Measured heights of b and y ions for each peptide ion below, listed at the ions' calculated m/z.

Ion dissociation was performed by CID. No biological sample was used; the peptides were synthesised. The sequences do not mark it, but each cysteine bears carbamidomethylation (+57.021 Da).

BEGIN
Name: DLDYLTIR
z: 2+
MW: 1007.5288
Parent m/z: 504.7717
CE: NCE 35
780.425:100 "y6";
389.251:39 "y3";
665.398:38 "y5";
344.145:34 "b3";
229.118:31 "b2";
620.293:26 "b5";
288.203:16 "y2";
721.340:10 "b6";
175.119:9 "y1";
390.716:8 "y6++";
834.424:6 "b7";
447.258:3 "y7++";
333.203:1 "y5++"
END

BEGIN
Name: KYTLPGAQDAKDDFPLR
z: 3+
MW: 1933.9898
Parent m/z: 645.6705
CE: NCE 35
903.955:100 "y16++";
715.357:97 "y13++";
822.423:50 "y15++";
532.324:37 "y4";
481.259:26 "y8++";
702.344:21 "b13++";
771.899:19 "y14++";
762.378:17 "y6";
974.494:12 "b9";
506.297:10 "b4";
385.256:5 "y3";
602.801:5 "y10++";
775.878:5 "b14++";
890.473:5 "y7";
1045.531:5 "b10";
292.166:4 "b2";
603.350:4 "b5";
961.510:4 "y8";
445.740:3 "y7++";
824.404:3 "b15++";
1076.537:3 "y9";
1275.633:3 "y11";
430.237:2 "b8++";
538.772:2 "y9++";
587.317:2 "b11++";
638.320:2 "y11++";
666.831:2 "y12++";
731.409:2 "b7";
880.946:2 "b16++";
1429.707:2 "y13";
288.203:1 "y2";
393.213:1 "b3";
523.269:1 "b10++";
647.351:1 "y5";
660.372:1 "b6";
859.467:1 "b8"
END

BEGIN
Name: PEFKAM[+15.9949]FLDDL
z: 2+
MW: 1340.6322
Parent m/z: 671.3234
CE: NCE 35
605.776:100 "b10++";
548.263:47 "b9++";
1115.544:28 "y9";
980.491:26 "b8";
720.339:22 "b6";
490.749:21 "b8++";
622.308:20 "y5";
573.303:17 "b5";
867.407:15 "b7";
227.103:13 "b2";
558.276:13 "y9++";
1095.518:13 "b9";
968.476:11 "y8";
374.171:9 "b3";
502.266:8 "b4";
769.344:8 "y6";
362.156:7 "y3";
475.240:6 "y4";
840.381:6 "y7";
247.129:5 "y2";
484.742:5 "y8++";
1210.545:4 "b10";
1244.587:4 "y10";
434.207:2 "b7++"
END

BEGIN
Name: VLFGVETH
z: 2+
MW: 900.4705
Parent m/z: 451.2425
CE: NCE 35
689.325:100 "y6";
213.160:36 "b2";
542.257:21 "y5";
345.166:17 "y6++";
360.228:7 "b3";
386.167:6 "y3";
516.318:6 "b5";
485.235:4 "y4";
401.708:3 "y7++";
417.250:3 "b4";
257.124:2 "y2";
802.409:2 "y7"
END

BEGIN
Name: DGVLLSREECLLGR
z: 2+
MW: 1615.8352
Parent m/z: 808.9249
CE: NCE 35
751.411:100 "y13++";
618.339:5 "y5";
999.511:4 "b9";
747.382:3 "y6";
876.424:3 "y7";
870.468:2 "b8";
1272.625:2 "b11";
272.124:1 "b3";
616.824:1 "y10++";
1385.709:1 "b12";
1442.731:1 "b13"
END

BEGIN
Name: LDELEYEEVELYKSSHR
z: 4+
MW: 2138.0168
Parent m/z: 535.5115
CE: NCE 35
624.323:100 "y10++";
688.844:62 "y11++";
559.801:45 "y9++";
770.376:33 "y12++";
600.288:30 "b5";
510.267:26 "y8++";
675.985:23 "y16+++";
513.919:18 "y12+++";
637.643:16 "y15+++";
594.628:14 "y14+++";
763.351:13 "b6";
471.245:11 "b4";
229.118:10 "b2";
358.161:10 "b3";
445.746:9 "y7++";
459.565:9 "y11+++";
834.897:6 "y13++";
892.393:6 "b7";
389.204:5 "y6++";
891.439:5 "y14++";
1021.436:5 "b8";
373.537:4 "y9+++";
486.242:4 "y4";
243.625:3 "y4++";
340.514:3 "y8+++";
556.934:3 "y13+++";
175.119:1 "y1";
312.178:1 "y2"
END